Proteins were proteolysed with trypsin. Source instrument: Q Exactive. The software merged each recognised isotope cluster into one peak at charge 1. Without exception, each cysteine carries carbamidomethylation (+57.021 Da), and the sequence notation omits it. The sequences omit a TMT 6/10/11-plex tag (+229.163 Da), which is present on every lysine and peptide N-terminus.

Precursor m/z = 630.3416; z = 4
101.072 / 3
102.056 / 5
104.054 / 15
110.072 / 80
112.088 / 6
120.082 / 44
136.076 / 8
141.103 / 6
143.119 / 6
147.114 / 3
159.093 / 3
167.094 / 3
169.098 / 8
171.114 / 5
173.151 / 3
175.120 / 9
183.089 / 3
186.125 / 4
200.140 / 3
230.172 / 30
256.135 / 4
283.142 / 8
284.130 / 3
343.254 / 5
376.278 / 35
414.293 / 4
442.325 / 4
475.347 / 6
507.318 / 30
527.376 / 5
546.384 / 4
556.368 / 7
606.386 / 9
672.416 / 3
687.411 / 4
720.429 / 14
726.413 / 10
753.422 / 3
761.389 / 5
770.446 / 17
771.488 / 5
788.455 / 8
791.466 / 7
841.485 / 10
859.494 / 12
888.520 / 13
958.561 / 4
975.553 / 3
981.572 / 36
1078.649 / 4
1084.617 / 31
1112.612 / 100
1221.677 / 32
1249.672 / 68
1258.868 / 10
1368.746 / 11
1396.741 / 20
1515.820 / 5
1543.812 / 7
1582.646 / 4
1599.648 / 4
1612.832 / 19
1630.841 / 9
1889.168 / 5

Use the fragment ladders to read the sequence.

Neutral mass 2517.337 Da (precursor m/z 630.3416, 4+).

From the C-terminus, the y series, with water plus one proton (19.018) as its origin:
y1 376.278: +357.260 = K(+229.16)
y2 507.318: +131.040 = M
y3 606.386: +99.068 = V
y4 720.429: +114.043 = N
y5 791.466: +71.037 = A
y6 888.520: +97.054 = P
y7 975.553: +87.033 = S
The last y ion falls 1542.79 short of MH+, which corresponds to a stretch of undetermined residues

b series, read from the N-terminus, beginning at a proton (1.007):
b? 726.413: +725.406 = a stretch of undetermined residues
b? 981.572: +255.159 = a mass that would fit R + V
b? 1112.612: +131.040 = M
b? 1249.672: +137.060 = H
b? 1396.741: +147.069 = F
b? 1543.812: +147.071 = F
b? 1630.841: +87.029 = S

These steps get as far as <gap 725.406><gap 255.159>MHFFSPANVMK, leaving the gaps open.

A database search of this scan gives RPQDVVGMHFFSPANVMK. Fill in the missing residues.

725.406: (+229.16)-RPQD, 725.402 by calculation
255.159: VVG, 255.158 by calculation
Its calculated mass is 2517.339 Da, and the precursor gives 2517.337.

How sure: 0.99
Ion assignments:
376.278: y1
507.318: y2
606.386: y3
720.429: y4
791.466: y5
888.520: y6
975.553: y7
726.413: b4
981.572: b7
1112.612: b8
1249.672: b9
1396.741: b10
1543.812: b11
1630.841: b12
1612.832: b12-H2O
1084.617: a8
1221.677: a9
1368.746: a10
1515.820: a11
141.103: internal PA-CO
169.098: internal PA
283.142: internal PAN
101.072: imm Q
104.054: imm M
110.072: imm H
112.088: imm R-NH3
120.082: imm F
230.172: whole tag